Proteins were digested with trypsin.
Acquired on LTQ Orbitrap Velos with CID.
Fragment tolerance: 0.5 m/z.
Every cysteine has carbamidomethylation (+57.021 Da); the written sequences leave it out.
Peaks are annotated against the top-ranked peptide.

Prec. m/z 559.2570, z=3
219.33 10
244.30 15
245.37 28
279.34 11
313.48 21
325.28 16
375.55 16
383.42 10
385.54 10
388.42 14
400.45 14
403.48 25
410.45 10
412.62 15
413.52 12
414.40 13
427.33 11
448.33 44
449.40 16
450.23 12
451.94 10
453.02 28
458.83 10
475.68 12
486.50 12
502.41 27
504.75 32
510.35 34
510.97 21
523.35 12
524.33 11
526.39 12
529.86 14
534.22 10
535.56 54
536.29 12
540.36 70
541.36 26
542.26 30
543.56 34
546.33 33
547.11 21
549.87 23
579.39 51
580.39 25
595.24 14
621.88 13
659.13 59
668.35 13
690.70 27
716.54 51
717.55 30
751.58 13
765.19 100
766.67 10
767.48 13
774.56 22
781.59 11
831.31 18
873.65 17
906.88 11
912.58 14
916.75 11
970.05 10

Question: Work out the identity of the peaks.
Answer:
mz,ion
765.19,y11^2 or y5
540.36,b8-H2O^2
659.13,y9^2
579.39,y4
716.54,y10^2
448.33,y3
510.35,y11^3
546.33,b4
245.37,b2
580.39,y4 isotope
774.56,b6
449.40,y3 isotope
751.58,b11^2
383.42,y5^2
451.94,y6^2

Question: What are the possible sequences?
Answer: FPDWLDHWMLCR - 99%